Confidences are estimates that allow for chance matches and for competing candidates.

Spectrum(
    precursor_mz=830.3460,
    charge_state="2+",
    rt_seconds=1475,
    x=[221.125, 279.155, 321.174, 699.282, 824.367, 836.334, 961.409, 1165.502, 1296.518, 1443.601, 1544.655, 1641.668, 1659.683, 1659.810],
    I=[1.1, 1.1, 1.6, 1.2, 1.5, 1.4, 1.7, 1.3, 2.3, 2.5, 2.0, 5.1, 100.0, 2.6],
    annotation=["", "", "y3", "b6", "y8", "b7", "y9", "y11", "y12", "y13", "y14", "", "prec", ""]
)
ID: DTFMGFHC(cam)GNTASSK [90%]
PTMs: carbamidomethylation on C8
Chemical formula: C69H102N20O24S2
Calculated mass: 1658.6817 Da
Precursor mass error: -2.6 ppm
Matched intensity: 92%
Bonds covered: 7 of 14
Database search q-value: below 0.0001
Residues the ladder does not order: G5-F6, C8-A12, S13-K15

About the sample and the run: The proteins were cleaved with trypsin.